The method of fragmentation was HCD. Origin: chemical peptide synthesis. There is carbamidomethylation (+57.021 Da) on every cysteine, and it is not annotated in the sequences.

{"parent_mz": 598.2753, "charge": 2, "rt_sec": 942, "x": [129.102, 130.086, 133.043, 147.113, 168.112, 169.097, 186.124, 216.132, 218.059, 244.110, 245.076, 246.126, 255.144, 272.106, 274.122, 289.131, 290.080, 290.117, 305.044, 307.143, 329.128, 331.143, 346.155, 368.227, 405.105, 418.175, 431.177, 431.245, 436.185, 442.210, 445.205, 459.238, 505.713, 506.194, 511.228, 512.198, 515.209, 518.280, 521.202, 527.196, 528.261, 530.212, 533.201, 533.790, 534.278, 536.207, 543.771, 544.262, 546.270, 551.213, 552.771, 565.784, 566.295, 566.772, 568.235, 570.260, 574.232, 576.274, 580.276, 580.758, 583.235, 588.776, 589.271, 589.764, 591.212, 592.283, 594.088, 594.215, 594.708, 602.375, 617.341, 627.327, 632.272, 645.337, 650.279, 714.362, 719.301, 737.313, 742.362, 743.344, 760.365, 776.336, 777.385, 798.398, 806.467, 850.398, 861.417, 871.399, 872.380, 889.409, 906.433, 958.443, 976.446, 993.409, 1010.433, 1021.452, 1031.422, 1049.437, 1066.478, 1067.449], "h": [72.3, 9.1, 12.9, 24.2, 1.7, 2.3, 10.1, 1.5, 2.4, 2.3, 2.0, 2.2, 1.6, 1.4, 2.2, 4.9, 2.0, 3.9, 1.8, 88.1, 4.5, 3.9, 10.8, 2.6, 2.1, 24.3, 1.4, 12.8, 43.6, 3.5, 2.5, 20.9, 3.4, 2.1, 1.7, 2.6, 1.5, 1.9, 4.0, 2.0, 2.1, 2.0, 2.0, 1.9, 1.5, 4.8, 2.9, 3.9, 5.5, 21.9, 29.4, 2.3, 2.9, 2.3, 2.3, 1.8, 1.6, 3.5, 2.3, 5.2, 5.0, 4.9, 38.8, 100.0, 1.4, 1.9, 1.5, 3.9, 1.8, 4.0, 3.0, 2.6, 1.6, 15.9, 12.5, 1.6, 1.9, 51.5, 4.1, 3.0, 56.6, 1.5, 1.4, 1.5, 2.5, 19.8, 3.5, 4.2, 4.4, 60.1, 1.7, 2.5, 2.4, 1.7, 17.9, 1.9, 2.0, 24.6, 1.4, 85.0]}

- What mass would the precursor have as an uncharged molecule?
  In daltons, 1194.536, from (m/z − 1.00728) × 2.

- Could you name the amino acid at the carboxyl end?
  K, that is, lysine.

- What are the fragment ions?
  y1 at 147.113, y2 at 307.143, y3 at 436.185, y4 at 551.213, y5 at 650.279, y6 at 737.313, y7 at 850.398, y8 at 1010.433, y8++ at 505.713, y9 at 1067.449, b2 at 186.124, b3 at 346.155, b4 at 459.238, b5 at 546.270, b6 at 645.337, b7 at 760.365, b8 at 889.409, b8++ at 445.205, b9 at 1049.437, y1-H2O at 129.102, y1-NH3 at 130.086, y2-H2O at 289.131, y2-NH3 at 290.117, y3-H2O at 418.175, y4-H2O at 533.201, y5-H2O at 632.272, y6-H2O at 719.301, y8-NH3 at 993.409, b2-H2O at 168.112, b2-NH3 at 169.097, b3-NH3 at 329.128, b4-NH3 at 442.210, b5-H2O at 528.261, b6-H2O at 627.327, b7-H2O at 742.362, b7-NH3 at 743.344, b8-H2O at 871.399, b8-NH3 at 872.380, b9-H2O at 1031.422, a4 at 431.245, a6 at 617.341, a8 at 861.417, parent-H2O++ at 589.271, parent-NH3++ at 589.764, int(GC) at 218.059, int(DE) at 245.076, int(CI-CO) at 246.126, int(CI) at 274.122, int(EC) at 290.080, int(GCI) at 331.143, int(DEC) at 405.105, int(SVDE) at 431.177, imm. C(cam) at 133.043

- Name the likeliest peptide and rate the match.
  KGCISVDECK
Chance of being right: 99%
Other candidates: none found

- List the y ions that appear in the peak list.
  y1, y2, y3, y4, y5, y6, y7, y8 and y9.

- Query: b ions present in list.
  b2, b3, b4, b5, b6, b7, b8 and b9.

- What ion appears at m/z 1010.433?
  The annotation at m/z 1010.433 is y8, which stands for the last 8 residues (CISVDECK), charge 1+.